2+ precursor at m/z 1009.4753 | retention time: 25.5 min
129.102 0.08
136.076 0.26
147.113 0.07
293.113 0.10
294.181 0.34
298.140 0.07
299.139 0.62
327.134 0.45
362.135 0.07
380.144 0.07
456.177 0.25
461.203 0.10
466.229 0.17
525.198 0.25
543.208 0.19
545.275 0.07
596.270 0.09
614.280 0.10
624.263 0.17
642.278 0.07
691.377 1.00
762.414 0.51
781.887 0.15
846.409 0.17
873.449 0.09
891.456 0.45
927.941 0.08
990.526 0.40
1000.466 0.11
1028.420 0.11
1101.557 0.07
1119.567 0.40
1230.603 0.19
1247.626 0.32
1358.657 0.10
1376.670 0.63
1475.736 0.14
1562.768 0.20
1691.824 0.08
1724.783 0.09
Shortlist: {"YYESVEQEVEAPKGDFK": 0.99}
Modifications: none
Molecular formula: C91H132N20O32
Monoisotopic mass: 2016.9317 Da
Precursor error: +2.2 ppm
Intensity explained: 97%
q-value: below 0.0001
Protein: Uncharacterized protein (Amuc_1704, B2UMG6)
Protein positions: 196-212
Organism: Akkermansia muciniphila
Precursor neutral mass: 2016.936 Da
Order not shown by the fragments: P12-K13, G14-D15
Peak annotations:
129.102 0.08 "y1-H2O"
136.076 0.26 "immonium Y"
147.113 0.07 "y1"
293.113 0.10 "YE internal"
294.181 0.34 "y2"
298.140 0.07 "EAP internal"
299.139 0.62 "a2"
327.134 0.45 "b2"
362.135 0.07 "YES-H2O internal"
380.144 0.07 "YES internal"
456.177 0.25 "b3"
461.203 0.10 "?"
466.229 0.17 "y4"
525.198 0.25 "b4-H2O"
543.208 0.19 "b4"
545.275 0.07 "PKGDF internal"
596.270 0.09 "?"
614.280 0.10 "a5"
624.263 0.17 "b5-H2O"
642.278 0.07 "b5"
691.377 1.00 "y6"
762.414 0.51 "y7"
781.887 0.15 "y14 2+"
846.409 0.17 "y15 2+"
873.449 0.09 "y8-H2O"
891.456 0.45 "y8"
927.941 0.08 "y16 2+"
990.526 0.40 "y9"
1000.466 0.11 "p-H2O 2+"
1028.420 0.11 "b8"
1101.557 0.07 "y10-H2O"
1119.567 0.40 "y10"
1230.603 0.19 "y11-NH3"
1247.626 0.32 "y11"
1358.657 0.10 "y12-H2O"
1376.670 0.63 "y12"
1475.736 0.14 "y13"
1562.768 0.20 "y14"
1691.824 0.08 "y15"
1724.783 0.09 "?"

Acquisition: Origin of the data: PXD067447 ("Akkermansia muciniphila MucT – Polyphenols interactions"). Sampled organism(s): Akkermansia muciniphila ATCC BAA-835. The sample: strain: MucT (ATCC BAA-835); material: cells; medium: basal medium; treatment: vehicle control; time: 12 h. Cleavage enzyme: trypsin. These are HCD spectra acquired on Orbitrap Exploris 480.